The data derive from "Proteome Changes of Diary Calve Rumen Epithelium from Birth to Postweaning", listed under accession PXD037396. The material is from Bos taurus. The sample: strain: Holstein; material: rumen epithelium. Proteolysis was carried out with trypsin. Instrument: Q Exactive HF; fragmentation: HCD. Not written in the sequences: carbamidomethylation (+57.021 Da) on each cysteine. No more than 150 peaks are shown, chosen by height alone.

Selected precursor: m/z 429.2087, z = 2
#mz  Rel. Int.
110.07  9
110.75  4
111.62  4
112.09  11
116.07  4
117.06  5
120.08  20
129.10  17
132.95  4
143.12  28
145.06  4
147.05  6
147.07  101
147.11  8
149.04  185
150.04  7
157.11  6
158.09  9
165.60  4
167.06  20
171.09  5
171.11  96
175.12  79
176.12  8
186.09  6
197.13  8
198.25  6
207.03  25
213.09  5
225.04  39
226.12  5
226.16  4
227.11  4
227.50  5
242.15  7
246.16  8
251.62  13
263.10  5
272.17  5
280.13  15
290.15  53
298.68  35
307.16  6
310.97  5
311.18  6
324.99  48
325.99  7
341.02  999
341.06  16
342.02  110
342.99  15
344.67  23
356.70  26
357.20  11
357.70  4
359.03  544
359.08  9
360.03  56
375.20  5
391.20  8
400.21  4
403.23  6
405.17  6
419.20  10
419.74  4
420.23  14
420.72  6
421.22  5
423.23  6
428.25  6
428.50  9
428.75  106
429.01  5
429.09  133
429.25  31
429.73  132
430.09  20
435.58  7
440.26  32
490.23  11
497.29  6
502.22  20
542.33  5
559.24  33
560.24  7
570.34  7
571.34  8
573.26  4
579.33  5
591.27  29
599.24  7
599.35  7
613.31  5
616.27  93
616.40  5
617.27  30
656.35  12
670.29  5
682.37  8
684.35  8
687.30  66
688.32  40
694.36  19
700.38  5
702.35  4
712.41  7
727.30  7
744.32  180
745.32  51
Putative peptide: LGAGGPDDR
How sure: very high
Elemental formula: C34H56N12O14; Calculated monoisotopic mass: 856.4039 Da; Error: -1.2 ppm; Bond coverage: 8 of 8; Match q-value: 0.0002; From protein: Plakophilin-3 (PKP3, Q08DQ0); Position in protein: 185-193; Measured neutral mass: 856.403 Da; Residues whose order the peaks leave open: none
Assignments:
m/z 744.32: y8
m/z 171.11: b2
m/z 616.27: y6
m/z 175.12: y1
m/z 687.30: y7
m/z 290.15: y2
m/z 745.32: y8 iso1
m/z 559.24: y5
m/z 617.27: y6 iso1
m/z 143.12: a2
m/z 502.22: y4
m/z 280.13: y5^2+
m/z 251.62: y4^2+
m/z 112.09: R-NH3 immonium
m/z 158.09: y1-NH3
m/z 176.12: y1 iso1
m/z 727.30: y8-NH3
m/z 599.24: y6-NH3
m/z 242.15: b3
m/z 560.24: y5 iso1
m/z 186.09: internal GAG
m/z 405.17: y3
m/z 157.11: y1-H2O
Likely interfering peptide: AVPTDEAR, charge 2, m/z 429.72; its peaks: y2 246.16, y3 375.20, y4 490.23, y5 591.27, y6 688.32